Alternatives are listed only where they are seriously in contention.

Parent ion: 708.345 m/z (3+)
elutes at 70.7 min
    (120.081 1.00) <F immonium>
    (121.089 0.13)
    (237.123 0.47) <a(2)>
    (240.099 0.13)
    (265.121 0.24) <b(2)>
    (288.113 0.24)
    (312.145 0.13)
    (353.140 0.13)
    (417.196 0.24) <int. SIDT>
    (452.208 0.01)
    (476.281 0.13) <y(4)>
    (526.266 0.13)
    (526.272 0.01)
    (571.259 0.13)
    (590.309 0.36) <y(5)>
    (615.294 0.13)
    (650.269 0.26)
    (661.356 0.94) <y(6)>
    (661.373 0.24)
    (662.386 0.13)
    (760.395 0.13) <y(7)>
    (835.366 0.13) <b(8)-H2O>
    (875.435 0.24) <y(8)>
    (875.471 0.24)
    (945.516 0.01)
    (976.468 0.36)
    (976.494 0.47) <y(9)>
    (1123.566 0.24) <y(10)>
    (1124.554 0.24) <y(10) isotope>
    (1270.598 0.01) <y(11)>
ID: TYSIDTATFFTDVANAMVR
Chance of being right: 0.99
Calculated mass: 2122.0041 Da | Cleavages seen: 9 of 18 | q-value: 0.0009 | Protein: peroxidase (Q6V7W6) | Neutral mass: 2122.013 Da | Stretches of unproven order: T1-Y2, S3-T8, A16-R19

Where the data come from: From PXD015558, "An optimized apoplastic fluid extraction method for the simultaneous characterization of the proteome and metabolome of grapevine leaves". This sample is of Vitis vinifera origin. Recorded for this sample: material: leaf apoplastic fluid; extract: apoplastic proteins, methanol/ammonium acetate precipitated, in-gel trypsin digest. Protease used: trypsin. MS instrument: TripleTOF 6600.